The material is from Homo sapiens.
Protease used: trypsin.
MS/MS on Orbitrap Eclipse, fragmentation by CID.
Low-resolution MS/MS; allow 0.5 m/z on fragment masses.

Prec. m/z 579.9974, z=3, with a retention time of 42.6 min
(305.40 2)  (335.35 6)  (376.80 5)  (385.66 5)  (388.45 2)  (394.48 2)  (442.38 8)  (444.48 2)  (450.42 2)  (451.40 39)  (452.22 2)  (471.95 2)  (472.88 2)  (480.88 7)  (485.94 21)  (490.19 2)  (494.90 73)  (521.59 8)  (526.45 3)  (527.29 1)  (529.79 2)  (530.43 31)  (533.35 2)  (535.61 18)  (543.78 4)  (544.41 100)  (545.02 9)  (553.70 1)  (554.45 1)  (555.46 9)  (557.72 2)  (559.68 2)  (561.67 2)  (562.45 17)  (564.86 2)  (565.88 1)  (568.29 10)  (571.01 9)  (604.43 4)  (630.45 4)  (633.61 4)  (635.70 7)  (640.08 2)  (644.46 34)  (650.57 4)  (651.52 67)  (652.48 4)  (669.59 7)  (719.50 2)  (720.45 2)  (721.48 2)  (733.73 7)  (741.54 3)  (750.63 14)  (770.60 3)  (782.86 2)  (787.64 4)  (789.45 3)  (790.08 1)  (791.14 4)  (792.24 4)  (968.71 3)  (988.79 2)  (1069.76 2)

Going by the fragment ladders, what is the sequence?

The precursor's neutral mass is 1736.970 Da, given m/z 579.9974 and charge 3+.

y ions in order from the C-terminus, measured from water plus a proton (19.018):
y1 451.40: +432.38 = K(+304.21)
y3 651.52: +200.12 = a gap consistent with A + E, or L/I + S, or T + V
y4 750.63: +99.11 = V
y ion 968.71: +218.08 = a gap consistent with A + F, or A + M(+15.99), or M + S
Subtract the last y ion from the whole peptide (MH+): 769.27 = a gap (residues unknown)

b series, read from the N-terminus, beginning at a proton (1.007):
b1 442.38: +441.37 = H with the terminal +304.21
b2 555.46: +113.08 = L/I
b3 669.59: +114.13 = N
b4 770.60: +101.01 = T

Result: [TMTpro]-HLNT[gap 218.08]V[gap 200.12]K[TMTpro], incomplete where a mass is shown. I and L are not distinguished.

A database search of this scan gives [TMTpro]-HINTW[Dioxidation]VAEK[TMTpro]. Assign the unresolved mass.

- W[Dioxidation]: calculated 218.069, observed 218.08
- AE: calculated 200.080, observed 200.12
Calculated mass 1736.971 Da; observed 1736.970 Da.

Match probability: 0.90
Fragment annotation: 335.35 b3++; 376.80 b4-H2O++; 442.38 b1+; 451.40 y1+; 452.22 y1+ 13C; 485.94 b5-H2O++; 494.90 b5++; 535.61 y6++ or b6-H2O++; 544.41 b6++; 555.46 b2+; 562.45 y2-H2O+; 571.01 b7-H2O++; 644.46 b8++; 651.52 y3+; 669.59 b3+; 750.63 y4+; 770.60 b4+; 968.71 y5+